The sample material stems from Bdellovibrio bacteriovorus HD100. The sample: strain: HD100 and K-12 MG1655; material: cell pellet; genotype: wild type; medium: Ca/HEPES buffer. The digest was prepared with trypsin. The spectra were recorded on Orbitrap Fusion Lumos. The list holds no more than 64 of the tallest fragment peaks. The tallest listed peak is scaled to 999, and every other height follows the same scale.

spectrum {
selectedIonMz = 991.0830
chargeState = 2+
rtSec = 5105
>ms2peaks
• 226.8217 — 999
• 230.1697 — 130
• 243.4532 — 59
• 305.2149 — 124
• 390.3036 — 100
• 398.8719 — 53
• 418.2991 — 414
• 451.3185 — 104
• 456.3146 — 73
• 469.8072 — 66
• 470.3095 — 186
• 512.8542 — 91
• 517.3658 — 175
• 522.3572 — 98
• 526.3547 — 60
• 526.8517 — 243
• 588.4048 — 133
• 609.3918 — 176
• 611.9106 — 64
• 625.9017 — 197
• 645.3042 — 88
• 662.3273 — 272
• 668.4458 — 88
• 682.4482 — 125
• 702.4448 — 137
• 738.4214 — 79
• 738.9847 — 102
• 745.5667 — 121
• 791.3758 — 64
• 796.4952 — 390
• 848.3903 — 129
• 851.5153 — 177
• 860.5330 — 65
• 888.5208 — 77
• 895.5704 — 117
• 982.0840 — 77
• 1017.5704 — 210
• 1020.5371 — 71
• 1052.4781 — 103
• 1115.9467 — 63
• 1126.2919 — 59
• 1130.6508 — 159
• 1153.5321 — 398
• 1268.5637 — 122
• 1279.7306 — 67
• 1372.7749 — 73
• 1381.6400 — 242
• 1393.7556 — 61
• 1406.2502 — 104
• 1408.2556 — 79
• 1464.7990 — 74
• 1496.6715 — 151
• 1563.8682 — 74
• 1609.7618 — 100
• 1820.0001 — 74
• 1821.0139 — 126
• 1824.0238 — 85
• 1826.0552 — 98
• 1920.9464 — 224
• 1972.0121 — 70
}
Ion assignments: y1 (451.3185), y2 (522.3572), y3 (609.3918), y4 (738.4214), y5 (851.5153), y8 (1279.7306), y9 (1393.7556), y10 (1464.7990), y11 (1563.8682), b1 (418.2991), b2 (517.3658), b3 (588.4048), b4 (702.4448), b5 (888.5208), b6 (1017.5704), b7 (1130.6508), b9 (1372.7749), a1 (390.3036), a5 (860.5330), parent-H2O++ (982.0840), cleaved tag (305.2149)
Match: [+304.2071]-IVANWEIIESAK[+304.2071] - very strong
Chemical formula: C79[13C]14H151N17[15N]4O25; Mass error: -1.3 ppm; Intensity explained: 31%; Bond coverage: 11 of 11; Protein match: ABC transporter, substrate binding protein (appA, Q6ML31); Organism: Bdellovibrio bacteriovorus
Probable co-eluting peptide: [+304.2071]-TTK[+304.2071]LPTIIDIDTGFGEPMSATR (3+), giving y6 (662.3273), y7 (791.3758), y8 (848.3903), y10 (1052.4781), y11 (1153.5321), y12 (1268.5637), y13 (1381.6400), y14 (1496.6715)